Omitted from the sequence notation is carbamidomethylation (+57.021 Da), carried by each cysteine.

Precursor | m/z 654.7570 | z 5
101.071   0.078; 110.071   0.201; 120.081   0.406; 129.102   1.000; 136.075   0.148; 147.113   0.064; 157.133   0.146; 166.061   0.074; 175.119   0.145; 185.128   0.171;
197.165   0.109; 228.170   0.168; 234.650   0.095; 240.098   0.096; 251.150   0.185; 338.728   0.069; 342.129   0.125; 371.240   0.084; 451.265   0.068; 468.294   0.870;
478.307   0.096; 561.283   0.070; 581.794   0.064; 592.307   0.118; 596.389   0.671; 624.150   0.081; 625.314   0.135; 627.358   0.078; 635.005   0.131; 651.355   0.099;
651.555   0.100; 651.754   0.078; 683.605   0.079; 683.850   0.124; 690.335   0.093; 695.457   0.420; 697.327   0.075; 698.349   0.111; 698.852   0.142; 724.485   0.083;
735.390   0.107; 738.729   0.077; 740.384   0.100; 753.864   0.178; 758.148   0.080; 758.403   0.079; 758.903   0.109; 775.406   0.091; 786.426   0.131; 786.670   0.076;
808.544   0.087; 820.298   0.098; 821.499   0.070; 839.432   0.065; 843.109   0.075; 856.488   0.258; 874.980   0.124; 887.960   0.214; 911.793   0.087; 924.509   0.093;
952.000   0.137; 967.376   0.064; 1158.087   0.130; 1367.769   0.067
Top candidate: KIAILHENFTTVKPEDAYEDFIVKPPVR (very likely)
Mass error: -0.3 ppm
Species: Homo sapiens
Precursor neutral mass: 3268.749 Da
Assigned peaks: 175.119 y1; 371.240 y3; 468.294 y4; 234.650 y4++; 596.389 y5; 695.457 y6; 808.544 y7; 478.307 y8++; 839.432 y14++; 887.960 y15++; 592.307 y15+++; 952.000 y16++; 635.005 y16+++; 735.390 y19+++; 338.728 b6++; 1367.769 b12; 1158.087 b20++; 451.265 y4-NH3; 651.355 p-NH3^5; 157.133 internal IA-CO; 185.128 internal IA; 228.170 internal VK; 251.150 internal LH; 342.129 internal PED; 110.071 Imm-H; 120.081 Imm-F; 136.075 Imm-Y; 651.555 p-NH3^5 isotope; 651.754 p-NH3^5 2nd isotope

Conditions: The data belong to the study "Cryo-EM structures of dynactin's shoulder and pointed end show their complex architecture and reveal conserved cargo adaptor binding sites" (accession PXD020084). In terms of species, the sample is from Homo sapiens. Conditions of this sample: run type: fraction series; material: purified dynactin complex from brain; treatment: BS3 crosslinking; dose: 1.5 mM BS3; time: 2 hours crosslinking at 4 °C; extract: strong cation exchange crosslink enrichment; fraction: SCX fractions 24-27. Cleaved with trypsin. Note that the instrument was Orbitrap Fusion Lumos.